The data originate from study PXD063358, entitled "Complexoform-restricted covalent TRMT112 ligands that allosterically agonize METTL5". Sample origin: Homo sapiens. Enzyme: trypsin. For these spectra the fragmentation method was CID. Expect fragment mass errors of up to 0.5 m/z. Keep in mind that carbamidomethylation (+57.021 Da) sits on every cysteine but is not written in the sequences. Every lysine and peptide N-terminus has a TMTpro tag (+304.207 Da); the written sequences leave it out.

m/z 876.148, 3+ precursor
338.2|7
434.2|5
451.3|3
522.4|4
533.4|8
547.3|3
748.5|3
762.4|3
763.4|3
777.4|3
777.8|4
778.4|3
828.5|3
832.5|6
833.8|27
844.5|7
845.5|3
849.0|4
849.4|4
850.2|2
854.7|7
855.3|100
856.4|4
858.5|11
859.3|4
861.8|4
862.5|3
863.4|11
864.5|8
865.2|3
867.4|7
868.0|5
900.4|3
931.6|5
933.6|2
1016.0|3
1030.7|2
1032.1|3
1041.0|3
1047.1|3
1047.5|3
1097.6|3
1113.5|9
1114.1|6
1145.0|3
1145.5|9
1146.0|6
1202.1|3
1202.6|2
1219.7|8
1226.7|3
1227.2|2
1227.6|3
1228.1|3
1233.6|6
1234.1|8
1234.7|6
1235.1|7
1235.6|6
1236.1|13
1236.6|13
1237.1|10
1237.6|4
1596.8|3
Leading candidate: ELGSATPEEYNTVVQKPR
Conf.: very high
PTMs: only the fixed ones; Intensity explained: 20%; Source protein: Serine/threonine-protein kinase ATR (ATR, Q13535); Species: Homo sapiens
Assigned peaks: y(4) = 832.5 | y(5) = 931.6 | y(6) = 1030.7 | y(11)++ = 833.8 | b(1) = 434.2 | b(2) = 547.3 | b(5) = 762.4 | b(6) = 863.4 | b(11)++ = 748.5 | b(12) = 1596.8 | b(17)++ = 1226.7 | y(7)-H2O = 1113.5 | b(6) isotope = 864.5